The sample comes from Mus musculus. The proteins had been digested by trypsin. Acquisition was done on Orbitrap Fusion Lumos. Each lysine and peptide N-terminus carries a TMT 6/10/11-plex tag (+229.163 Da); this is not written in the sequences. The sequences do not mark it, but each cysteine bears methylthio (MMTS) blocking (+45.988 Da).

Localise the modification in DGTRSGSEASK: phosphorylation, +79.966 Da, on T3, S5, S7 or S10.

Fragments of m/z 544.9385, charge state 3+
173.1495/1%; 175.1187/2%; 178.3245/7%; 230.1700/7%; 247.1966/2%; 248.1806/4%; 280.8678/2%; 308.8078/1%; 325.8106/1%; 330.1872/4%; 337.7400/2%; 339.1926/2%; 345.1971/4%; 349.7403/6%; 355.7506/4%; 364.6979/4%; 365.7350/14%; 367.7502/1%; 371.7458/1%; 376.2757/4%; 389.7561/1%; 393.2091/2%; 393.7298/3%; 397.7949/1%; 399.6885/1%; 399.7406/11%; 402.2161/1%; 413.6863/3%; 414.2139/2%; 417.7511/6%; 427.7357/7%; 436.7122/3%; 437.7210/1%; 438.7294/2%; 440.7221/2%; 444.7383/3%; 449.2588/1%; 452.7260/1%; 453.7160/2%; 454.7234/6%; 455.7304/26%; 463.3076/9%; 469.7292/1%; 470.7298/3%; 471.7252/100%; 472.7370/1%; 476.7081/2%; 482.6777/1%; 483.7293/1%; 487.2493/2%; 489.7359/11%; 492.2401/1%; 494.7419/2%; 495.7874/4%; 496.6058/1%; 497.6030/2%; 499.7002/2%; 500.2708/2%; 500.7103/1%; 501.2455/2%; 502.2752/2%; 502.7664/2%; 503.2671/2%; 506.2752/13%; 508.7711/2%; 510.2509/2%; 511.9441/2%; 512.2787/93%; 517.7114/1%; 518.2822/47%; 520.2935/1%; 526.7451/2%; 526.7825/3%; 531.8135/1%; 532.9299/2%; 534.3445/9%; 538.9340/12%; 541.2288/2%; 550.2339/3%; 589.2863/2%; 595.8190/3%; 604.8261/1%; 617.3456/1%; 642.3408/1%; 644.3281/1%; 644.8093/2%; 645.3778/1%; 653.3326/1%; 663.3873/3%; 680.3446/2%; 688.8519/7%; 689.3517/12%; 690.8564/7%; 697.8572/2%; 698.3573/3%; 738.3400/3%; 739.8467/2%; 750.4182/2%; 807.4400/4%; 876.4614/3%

Take b4(2+) at 330.1872 and b3 at 503.2671: this evidence fits S5 and not T3. Checked against b5(2+) at 413.6863, y5 at 750.4182 and y6 at 807.4400: S5 fits, no fit for S7. The observation of y2 at 463.3076, y3 at 534.3445 and y6 at 807.4400 is consistent with S5 and inconsistent with S10. The location is S5: DGTRS[+79.9663]GSEASK.

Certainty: confident, 99%
Peak labels:
mz,ion
376.2757,y1
463.3076,y2
534.3445,y3
663.3873,y4
750.4182,y5
807.4400,y6
644.8093,y10(2+)
345.1971,b1
402.2161,b2
503.2671,b3
330.1872,b4(2+)
413.6863,b5(2+)
550.2339,b8(2+)
645.3778,y4-H2O
876.4614,y7-H3PO4
595.8190,y10-H3PO4(2+)
642.3408,b4-NH3
364.6979,b5-H3PO4(2+)
393.2091,b6-H3PO4(2+)
476.7081,b7-H2O(2+)
501.2455,b8-H3PO4(2+)
541.2288,b8-H2O(2+)
512.2787,prec-H3PO4(3+)
538.9340,prec-H2O(3+)
230.1700,intact tag